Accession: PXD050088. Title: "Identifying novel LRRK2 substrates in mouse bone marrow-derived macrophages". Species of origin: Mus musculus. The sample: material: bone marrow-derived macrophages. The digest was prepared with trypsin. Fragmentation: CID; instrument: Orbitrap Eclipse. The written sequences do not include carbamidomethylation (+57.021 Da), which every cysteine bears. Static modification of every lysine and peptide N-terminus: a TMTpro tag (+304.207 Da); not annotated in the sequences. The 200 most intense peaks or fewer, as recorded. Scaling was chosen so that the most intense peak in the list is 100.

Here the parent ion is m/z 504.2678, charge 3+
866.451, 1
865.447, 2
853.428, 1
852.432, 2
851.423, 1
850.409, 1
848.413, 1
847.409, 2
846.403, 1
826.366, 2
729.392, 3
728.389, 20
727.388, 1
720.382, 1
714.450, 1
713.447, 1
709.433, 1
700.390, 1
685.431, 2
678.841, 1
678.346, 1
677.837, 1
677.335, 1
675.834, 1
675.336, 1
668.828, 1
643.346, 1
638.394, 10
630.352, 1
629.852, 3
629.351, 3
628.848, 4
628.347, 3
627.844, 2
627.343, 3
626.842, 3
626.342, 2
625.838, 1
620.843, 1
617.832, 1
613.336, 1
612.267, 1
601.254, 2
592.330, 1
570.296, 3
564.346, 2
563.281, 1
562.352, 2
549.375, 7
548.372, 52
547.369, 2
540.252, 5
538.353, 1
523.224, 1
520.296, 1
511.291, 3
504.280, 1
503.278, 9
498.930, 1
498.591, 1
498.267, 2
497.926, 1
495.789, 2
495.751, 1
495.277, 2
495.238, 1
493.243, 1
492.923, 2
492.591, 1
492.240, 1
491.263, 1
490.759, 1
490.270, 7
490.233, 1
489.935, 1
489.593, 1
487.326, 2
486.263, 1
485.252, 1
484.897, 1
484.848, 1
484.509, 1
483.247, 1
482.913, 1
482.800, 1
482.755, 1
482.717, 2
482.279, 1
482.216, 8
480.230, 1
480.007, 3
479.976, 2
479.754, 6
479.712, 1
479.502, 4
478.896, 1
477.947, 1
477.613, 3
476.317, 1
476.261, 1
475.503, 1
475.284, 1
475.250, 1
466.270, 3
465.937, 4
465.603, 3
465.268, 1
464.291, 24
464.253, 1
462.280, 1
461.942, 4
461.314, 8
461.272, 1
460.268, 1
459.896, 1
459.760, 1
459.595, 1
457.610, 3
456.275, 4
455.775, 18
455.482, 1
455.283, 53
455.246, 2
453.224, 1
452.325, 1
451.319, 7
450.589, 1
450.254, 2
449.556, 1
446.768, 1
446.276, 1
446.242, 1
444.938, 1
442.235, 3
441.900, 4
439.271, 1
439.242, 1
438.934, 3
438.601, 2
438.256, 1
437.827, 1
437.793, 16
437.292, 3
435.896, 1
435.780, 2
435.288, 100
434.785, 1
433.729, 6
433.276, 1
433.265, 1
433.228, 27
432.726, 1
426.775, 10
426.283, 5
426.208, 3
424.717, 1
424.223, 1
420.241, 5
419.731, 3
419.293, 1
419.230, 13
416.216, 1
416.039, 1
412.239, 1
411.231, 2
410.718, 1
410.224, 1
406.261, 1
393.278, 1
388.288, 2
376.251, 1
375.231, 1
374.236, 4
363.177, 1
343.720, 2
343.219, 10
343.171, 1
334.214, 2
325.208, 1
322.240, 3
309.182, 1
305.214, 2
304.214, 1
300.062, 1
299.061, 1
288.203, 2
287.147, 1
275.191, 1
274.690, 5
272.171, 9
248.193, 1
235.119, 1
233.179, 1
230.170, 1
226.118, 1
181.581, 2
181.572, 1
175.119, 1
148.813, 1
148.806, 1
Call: S(+79.97)EPQHPK (0.90)
PTMs: phosphorylation on S1
Formula: C51[13C]14H106N13[15N]4O21P
Precursor mass error: -1.5 ppm
Intensity explained: 28%
Backbone bonds with an ion: 5 of 6
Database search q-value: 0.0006
Protein match: Pleckstrin homology domain-containing family A member 2 (Plekha2, Q9ERS5)
Measured neutral mass: 1509.782 Da
Assigned peaks: 451.32 y1 +K, 548.37 y2 +P, 274.69 y2++, 685.43 y3 +H, 343.22 y3++, 455.78 y5++ +PQ, 520.30 y6++ +E, 601.25 b2 +S(+79.97)E, 826.37 b4 +PQ, 482.22 b5++ +H, 511.29 y6-H2O++, 728.39 b4-H3PO4, 865.45 b5-H3PO4, 433.23 b5-H3PO4++, 498.27 precursor-H2O+++, 498.59 precursor-NH3+++, 363.18 int. PQH, 305.21 tag ion, 275.19 y2++ isotope, 343.72 y3++ isotope, 433.73 b5-H3PO4++ isotope, 452.33 y1 isotope, 456.28 y5++ isotope, 482.72 b5++ isotope, 498.93 precursor-NH3+++ isotope, 549.38 y2 isotope, 729.39 b4-H3PO4 isotope, 866.45 b5-H3PO4 isotope